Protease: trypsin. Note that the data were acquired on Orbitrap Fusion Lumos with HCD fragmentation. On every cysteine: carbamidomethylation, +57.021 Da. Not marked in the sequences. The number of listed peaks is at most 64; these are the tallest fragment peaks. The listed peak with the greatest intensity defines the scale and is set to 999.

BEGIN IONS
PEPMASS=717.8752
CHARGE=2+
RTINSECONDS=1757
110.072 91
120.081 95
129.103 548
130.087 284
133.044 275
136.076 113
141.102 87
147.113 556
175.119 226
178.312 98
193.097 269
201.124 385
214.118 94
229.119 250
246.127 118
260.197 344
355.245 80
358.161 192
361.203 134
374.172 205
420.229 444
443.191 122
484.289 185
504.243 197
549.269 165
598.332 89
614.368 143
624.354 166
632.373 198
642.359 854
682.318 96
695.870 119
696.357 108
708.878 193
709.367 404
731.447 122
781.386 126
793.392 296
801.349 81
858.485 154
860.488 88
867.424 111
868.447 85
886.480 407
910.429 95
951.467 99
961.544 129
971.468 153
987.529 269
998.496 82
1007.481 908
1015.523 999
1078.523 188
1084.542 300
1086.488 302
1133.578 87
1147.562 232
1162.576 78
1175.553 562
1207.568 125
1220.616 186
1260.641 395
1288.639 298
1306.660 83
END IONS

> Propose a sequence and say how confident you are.
RVVEGTPFECLK (99%)

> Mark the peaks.
- b_9, 1015.523
- b_6, 642.359
- b_10, 1175.553
- y_1, 147.113
- y_1-H2O, 129.103
- y_3, 420.229
- b_8, 886.480
- prec-NH3++, 709.367
- y_11-H2O, 1260.641
- int(VE-CO), 201.124
- y_2, 260.197
- b_11, 1288.639
- y_6, 793.392
- y_1-NH3, 130.087
- imm(C(cam)), 133.044
- a_9, 987.529
- int(VE), 229.119
- a_10, 1147.562
- int(PFE), 374.172
- b_4, 484.289
- b_6-H2O, 624.354
- y_4, 549.269
- a_8, 858.485
- b_7-H2O++, 361.203
- y_8, 951.467
- imm(F), 120.081
- b_9-NH3, 998.496
- b_3, 355.245

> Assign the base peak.
Ion b_9 is the peak at m/z 1015.523: the first 9 residues (RVVEGTPFE), charge 1+.

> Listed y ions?
y1, y2, y3, y4, y6 and y8.